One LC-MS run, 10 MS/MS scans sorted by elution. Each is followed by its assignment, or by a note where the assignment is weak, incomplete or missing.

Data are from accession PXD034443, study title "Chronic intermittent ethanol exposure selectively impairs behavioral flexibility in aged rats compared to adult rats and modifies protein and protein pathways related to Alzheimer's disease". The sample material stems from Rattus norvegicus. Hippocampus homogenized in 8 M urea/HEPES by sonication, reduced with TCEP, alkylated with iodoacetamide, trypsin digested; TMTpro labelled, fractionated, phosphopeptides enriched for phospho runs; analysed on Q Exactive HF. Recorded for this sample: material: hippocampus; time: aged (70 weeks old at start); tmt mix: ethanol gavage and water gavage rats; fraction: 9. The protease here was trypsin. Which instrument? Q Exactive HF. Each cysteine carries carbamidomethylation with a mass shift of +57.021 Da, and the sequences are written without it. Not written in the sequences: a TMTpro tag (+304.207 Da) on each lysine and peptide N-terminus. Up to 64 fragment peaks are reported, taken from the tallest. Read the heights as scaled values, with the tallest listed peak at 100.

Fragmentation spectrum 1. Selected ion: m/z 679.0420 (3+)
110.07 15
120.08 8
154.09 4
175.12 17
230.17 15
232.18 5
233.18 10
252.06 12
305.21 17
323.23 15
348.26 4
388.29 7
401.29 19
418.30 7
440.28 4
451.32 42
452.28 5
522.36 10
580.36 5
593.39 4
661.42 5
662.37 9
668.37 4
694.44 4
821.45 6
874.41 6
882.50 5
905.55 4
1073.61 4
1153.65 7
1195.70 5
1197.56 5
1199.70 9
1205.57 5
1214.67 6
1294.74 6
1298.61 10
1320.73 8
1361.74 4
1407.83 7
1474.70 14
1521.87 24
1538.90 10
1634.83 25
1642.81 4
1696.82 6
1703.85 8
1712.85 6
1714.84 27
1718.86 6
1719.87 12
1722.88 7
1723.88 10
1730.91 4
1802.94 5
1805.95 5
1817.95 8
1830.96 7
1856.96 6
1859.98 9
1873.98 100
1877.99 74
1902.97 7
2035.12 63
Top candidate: KTSCEFTGDILR
Estimated confidence: good
Modifications: only the fixed ones; Calculated mass: 2034.1065 Da
Annotation:
120.08: Imm-F
175.12: y_1
305.21: cleaved tag
401.29: y_3
821.45: y_7
1197.56: y_10
1214.67: b_5
1298.61: y_11
1361.74: b_6
1634.83: b_9
2035.12: parent

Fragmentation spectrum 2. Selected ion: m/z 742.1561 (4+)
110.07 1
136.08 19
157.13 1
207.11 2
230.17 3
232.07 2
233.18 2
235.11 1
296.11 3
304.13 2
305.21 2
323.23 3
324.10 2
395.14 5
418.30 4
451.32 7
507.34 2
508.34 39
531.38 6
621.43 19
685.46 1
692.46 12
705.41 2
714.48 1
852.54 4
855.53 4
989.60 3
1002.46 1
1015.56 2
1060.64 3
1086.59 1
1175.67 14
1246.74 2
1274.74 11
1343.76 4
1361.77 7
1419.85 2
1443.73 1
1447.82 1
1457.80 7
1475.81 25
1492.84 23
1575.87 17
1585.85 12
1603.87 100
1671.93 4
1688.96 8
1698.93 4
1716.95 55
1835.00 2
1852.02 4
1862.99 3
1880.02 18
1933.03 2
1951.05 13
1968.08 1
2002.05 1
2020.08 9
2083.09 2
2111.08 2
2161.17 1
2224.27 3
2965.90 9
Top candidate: KDHADVSNQLYACYAIGK
Estimated confidence: firm
Modifications: only the fixed ones; Calculated mass: 2964.5949 Da
Annotation:
110.07: Imm-H
136.08: Imm-Y
207.11: internal-YA-CO
232.07: internal-AC
235.11: internal-YA
296.11: internal-CY-CO
305.21: cleaved tag
324.10: internal-CY
395.14: internal-YAC
451.32: y_1
508.34: y_2
621.43: y_3
692.46: y_4
852.54: b_2
855.53: y_5
989.60: b_3
1015.56: y_6
1060.64: b_4
1086.59: y_7
1175.67: b_5
1246.74: a_6
1274.74: b_6
1343.76: b_7-H2O
1361.77: b_7
1447.82: a_8
1457.80: b_8-H2O
1475.81: b_8
1575.87: a_9
1585.85: b_9-H2O
1603.87: b_9
1688.96: a_10
1698.93: b_10-H2O
1716.95: b_10
1852.02: a_11
1862.99: b_11-NH3
1880.02: b_11
1933.03: b_12-H2O
1951.05: b_12
2083.09: a_13
2111.08: b_13

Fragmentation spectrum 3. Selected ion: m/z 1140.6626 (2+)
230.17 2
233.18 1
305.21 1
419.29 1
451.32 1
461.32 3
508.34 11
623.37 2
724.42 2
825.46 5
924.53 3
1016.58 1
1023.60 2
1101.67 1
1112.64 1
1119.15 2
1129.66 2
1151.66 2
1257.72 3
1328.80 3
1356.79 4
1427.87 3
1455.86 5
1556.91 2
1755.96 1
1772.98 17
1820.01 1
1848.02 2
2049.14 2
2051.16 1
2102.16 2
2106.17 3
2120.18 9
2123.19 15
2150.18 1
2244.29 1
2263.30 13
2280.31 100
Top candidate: RPNSGSLIQVVTTDGK
Estimated confidence: firm
Modifications: only the fixed ones; Calculated mass: 2279.3094 Da
Annotation:
305.21: cleaved tag
451.32: y_1
461.32: b_1
508.34: y_2
623.37: y_3
724.42: y_4
825.46: y_5
924.53: y_6
1016.58: b_7
1023.60: y_7
1101.67: a_8
1112.64: b_8-NH3
1129.66: b_8
1151.66: y_8
1257.72: b_9
1328.80: a_10
1356.79: b_10
1427.87: a_11
1455.86: b_11
1556.91: b_12
1755.96: b_14-NH3
1772.98: b_14
1820.01: y_15
2280.31: parent

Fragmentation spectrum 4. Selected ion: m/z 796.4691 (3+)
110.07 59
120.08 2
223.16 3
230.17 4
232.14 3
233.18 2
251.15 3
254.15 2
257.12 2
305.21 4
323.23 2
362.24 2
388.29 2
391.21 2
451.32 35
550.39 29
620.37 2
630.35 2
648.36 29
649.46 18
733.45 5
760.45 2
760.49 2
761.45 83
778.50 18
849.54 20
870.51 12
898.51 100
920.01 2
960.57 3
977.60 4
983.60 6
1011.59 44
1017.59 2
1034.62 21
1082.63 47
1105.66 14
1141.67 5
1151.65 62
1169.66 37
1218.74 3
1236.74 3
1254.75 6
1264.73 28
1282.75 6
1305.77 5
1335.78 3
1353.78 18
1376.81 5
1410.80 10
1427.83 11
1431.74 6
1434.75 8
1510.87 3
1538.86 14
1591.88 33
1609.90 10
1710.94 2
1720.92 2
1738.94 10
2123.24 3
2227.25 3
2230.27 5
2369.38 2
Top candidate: GNTALHIASLAGQAEVVK
Estimated confidence: firm
Modifications: only the fixed ones; Calculated mass: 2386.3829 Da
Annotation:
110.07: Imm-H
223.16: internal-LH-CO
251.15: internal-LH
257.12: internal-AGQ
305.21: cleaved tag
362.24: b_1
451.32: y_1
550.39: y_2
620.37: a_4
630.35: b_4-H2O
648.36: b_4
649.46: y_3
733.45: a_5
760.49: y_4-H2O
761.45: b_5
778.50: y_4
849.54: y_5
870.51: a_6
898.51: b_6
960.57: y_6-NH3
977.60: y_6
983.60: a_7
1011.59: b_7
1017.59: y_7-NH3
1034.62: y_7
1082.63: b_8
1105.66: y_8
1141.67: a_9
1151.65: b_9-H2O
1169.66: b_9
1218.74: y_9
1254.75: a_10
1264.73: b_10-H2O
1282.75: b_10
1305.77: y_10
1335.78: b_11-H2O
1353.78: b_11
1376.81: y_11
1410.80: b_12
1510.87: a_13
1538.86: b_13
1591.88: b_14-H2O
1609.90: b_14
1710.94: a_15
1720.92: b_15-H2O
1738.94: b_15

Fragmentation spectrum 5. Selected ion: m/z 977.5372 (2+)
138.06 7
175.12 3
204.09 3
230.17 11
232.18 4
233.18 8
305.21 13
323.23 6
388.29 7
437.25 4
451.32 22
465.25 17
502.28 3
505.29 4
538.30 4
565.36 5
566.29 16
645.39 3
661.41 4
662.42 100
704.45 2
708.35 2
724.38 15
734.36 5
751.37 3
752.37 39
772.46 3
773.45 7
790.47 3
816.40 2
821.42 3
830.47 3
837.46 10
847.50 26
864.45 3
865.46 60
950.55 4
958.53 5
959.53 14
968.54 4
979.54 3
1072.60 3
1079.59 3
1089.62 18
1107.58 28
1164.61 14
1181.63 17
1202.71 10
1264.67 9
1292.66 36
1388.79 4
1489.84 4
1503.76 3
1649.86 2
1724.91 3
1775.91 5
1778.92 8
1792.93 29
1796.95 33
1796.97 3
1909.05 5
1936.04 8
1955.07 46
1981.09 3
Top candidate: CTWLIEGQPNK
Estimated confidence: firm
Modifications: only the fixed ones; Calculated mass: 1953.0639 Da
Annotation:
305.21: cleaved tag
437.25: a_1
451.32: y_1
465.25: b_1
538.30: a_2
565.36: y_2
566.29: b_2
645.39: y_3-NH3
662.42: y_3
724.38: a_3
734.36: b_3-H2O
752.37: b_3
772.46: y_4-H2O
773.45: y_4-NH3
790.47: y_4
830.47: y_5-NH3
837.46: a_4
847.50: y_5
865.46: b_4
958.53: y_6-H2O
968.54: parent-H2O++
1072.60: y_7-NH3
1079.59: a_6
1089.62: y_7
1107.58: b_6
1164.61: b_7
1202.71: y_8
1264.67: a_8
1292.66: b_8
1388.79: y_9
1489.84: y_10
1503.76: b_10

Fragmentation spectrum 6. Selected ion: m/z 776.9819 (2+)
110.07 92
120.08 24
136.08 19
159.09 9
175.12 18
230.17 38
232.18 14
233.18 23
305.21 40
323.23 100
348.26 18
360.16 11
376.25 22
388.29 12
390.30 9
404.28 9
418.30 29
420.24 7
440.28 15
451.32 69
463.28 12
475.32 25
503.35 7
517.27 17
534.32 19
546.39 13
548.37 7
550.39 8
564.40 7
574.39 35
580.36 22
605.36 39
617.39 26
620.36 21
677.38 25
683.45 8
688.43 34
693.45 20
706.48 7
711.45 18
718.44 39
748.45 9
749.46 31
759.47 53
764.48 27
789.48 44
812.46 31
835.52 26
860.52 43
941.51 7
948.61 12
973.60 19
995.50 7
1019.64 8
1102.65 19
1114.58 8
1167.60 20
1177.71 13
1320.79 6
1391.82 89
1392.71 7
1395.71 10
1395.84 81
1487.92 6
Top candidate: ASAALAALEK
Estimated confidence: firm
Modifications: only the fixed ones; Calculated mass: 1551.9481 Da
Annotation:
305.21: cleaved tag
348.26: a_1
376.25: b_1
451.32: y_1
463.28: b_2
534.32: b_3
580.36: y_2
605.36: b_4
693.45: y_3
718.44: b_5
764.48: y_4
789.48: b_6
835.52: y_5
860.52: b_7
948.61: y_6
973.60: b_8
1019.64: y_7
1102.65: b_9
1177.71: y_9

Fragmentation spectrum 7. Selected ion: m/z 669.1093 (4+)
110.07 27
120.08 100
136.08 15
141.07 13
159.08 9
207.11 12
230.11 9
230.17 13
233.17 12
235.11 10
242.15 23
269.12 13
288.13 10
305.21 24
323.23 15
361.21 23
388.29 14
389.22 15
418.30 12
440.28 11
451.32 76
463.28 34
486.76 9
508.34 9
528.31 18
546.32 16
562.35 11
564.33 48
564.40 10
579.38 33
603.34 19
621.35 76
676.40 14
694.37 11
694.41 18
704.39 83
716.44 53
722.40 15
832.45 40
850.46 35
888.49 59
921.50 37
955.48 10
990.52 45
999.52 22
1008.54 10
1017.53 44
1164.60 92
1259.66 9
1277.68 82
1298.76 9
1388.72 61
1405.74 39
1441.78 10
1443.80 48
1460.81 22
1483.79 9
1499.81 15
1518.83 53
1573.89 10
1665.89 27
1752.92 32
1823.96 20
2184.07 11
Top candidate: GTTGTQASFLQLFEGDHQK
Estimated confidence: firm
Modifications: only the fixed ones; Calculated mass: 2672.4055 Da
Annotation:
110.07: Imm-H
120.08: Imm-F
141.07: internal-TG-H2O
159.08: internal-TG
207.11: internal-SF-CO
230.11: internal-TQ
235.11: internal-SF
242.15: internal-LQ
305.21: cleaved tag
389.22: internal-FLQ
451.32: y_1
463.28: b_2
546.32: b_3-H2O
562.35: y_2-NH3
564.33: b_3
579.38: y_2
603.34: b_4-H2O
621.35: b_4
694.37: y_9-H2O++
694.41: a_5
704.39: b_5-H2O
716.44: y_3
722.40: b_5
832.45: b_6-H2O
850.46: b_6
888.49: y_5
921.50: b_7
990.52: b_8-H2O
999.52: y_6-H2O
1008.54: b_8
1017.53: y_6
1164.60: y_7
1259.66: y_8-H2O
1277.68: y_8
1388.72: y_9-NH3
1405.74: y_9
1518.83: y_10
1665.89: y_11
1752.92: y_12
1823.96: y_13

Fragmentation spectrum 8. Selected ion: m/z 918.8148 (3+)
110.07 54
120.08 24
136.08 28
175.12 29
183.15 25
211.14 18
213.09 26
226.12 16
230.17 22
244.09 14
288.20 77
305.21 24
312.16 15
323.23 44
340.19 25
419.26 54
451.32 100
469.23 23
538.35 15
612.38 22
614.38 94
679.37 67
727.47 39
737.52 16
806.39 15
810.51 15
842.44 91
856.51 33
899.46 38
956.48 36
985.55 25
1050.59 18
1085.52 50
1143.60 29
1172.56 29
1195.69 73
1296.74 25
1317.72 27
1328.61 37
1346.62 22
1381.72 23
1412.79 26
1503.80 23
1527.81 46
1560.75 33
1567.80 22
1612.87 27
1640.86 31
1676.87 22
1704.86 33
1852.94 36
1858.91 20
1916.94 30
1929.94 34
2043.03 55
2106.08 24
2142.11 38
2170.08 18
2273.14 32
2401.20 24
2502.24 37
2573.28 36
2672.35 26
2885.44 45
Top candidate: NAVSQFVSSMSASADVLAM(ox)SK
Estimated confidence: speculative
Could also be: NAVSQFVSSM(ox)SASADVLAMSK (speculative)
The site of the modification is ambiguous.
Annotation under the best match:
120.08: Imm-F
305.21: cleaved tag
419.26: b_1
451.32: y_1
538.35: y_2
1050.59: b_7
1381.72: y_11-H2O
1640.86: y_14-CH4SO
1704.86: y_14

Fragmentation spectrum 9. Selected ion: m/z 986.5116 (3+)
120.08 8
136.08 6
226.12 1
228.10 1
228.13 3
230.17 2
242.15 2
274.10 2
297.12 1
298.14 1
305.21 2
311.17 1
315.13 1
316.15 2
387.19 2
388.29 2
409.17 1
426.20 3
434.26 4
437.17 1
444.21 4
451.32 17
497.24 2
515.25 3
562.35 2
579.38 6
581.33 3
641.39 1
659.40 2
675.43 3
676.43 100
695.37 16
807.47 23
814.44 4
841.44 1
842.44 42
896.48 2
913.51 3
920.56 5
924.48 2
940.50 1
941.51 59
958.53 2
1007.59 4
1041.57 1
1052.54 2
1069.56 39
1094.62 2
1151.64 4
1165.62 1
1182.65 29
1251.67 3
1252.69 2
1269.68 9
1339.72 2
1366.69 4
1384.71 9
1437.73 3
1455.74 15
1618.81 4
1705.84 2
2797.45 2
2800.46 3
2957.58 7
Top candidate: EFNFVQLSDAYSTGSSLMPQK
Estimated confidence: firm
Modifications: only the fixed ones; Calculated mass: 2956.5138 Da
Annotation:
120.08: Imm-F
136.08: Imm-Y
226.12: internal-PQ
228.13: internal-VQ
242.15: internal-QL
274.10: internal-SDA
298.14: internal-LSD-H2O
305.21: cleaved tag
316.15: internal-LSD
387.19: internal-LSDA
409.17: internal-YSTG
434.26: b_1
437.17: internal-SDAY
444.21: internal-QLSD
451.32: y_1
562.35: y_2-NH3
579.38: y_2
581.33: b_2
659.40: y_3-NH3
676.43: y_3
695.37: b_3
807.47: y_4
814.44: a_4
842.44: b_4
913.51: a_5
920.56: y_5
924.48: b_5-NH3
941.51: b_5
1007.59: y_6
1041.57: a_6
1052.54: b_6-NH3
1069.56: b_6
1094.62: y_7
1151.64: y_8
1165.62: b_7-NH3
1182.65: b_7
1251.67: b_8-H2O
1252.69: y_9
1269.68: b_8
1339.72: y_10
1366.69: b_9-H2O
1384.71: b_9
1437.73: b_10-H2O
1455.74: b_10
1618.81: b_11
1705.84: b_12

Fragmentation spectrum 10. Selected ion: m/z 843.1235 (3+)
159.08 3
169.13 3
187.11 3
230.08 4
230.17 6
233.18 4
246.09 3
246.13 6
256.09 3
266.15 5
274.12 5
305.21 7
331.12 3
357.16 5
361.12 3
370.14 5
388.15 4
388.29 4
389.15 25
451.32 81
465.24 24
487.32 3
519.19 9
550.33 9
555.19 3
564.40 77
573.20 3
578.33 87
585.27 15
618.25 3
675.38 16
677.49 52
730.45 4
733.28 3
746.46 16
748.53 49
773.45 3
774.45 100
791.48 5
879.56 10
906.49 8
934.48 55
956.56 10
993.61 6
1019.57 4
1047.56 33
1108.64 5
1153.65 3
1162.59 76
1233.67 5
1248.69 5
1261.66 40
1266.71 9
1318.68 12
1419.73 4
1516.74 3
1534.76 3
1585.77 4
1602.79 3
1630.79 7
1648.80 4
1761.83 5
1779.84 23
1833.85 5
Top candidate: CLPVCIDVGTDNMALLK
Estimated confidence: firm
Modifications: only the fixed ones; Calculated mass: 2526.3505 Da
Annotation:
159.08: internal-GT
230.08: internal-DN
246.09: internal-NM
246.13: internal-CI-CO
274.12: internal-CI
305.21: cleaved tag
331.12: internal-TDN
357.16: internal-PVC
361.12: internal-DNM
388.15: internal-GTDN
389.15: internal-CID
451.32: y_1
465.24: b_1
550.33: a_2
564.40: y_2
578.33: b_2
585.27: internal-PVCID
675.38: b_3
677.49: y_3
746.46: a_4
748.53: y_4
774.45: b_4
879.56: y_5
906.49: a_5
934.48: b_5
993.61: y_6
1019.57: a_6
1047.56: b_6
1108.64: y_7
1162.59: b_7
1233.67: a_8
1248.69: y_9-H2O
1261.66: b_8
1266.71: y_9
1318.68: b_9
1419.73: b_10
1516.74: b_11-H2O
1534.76: b_11
1630.79: b_12-H2O
1648.80: b_12
1761.83: b_13-H2O
1779.84: b_13
1833.85: b_14-NH3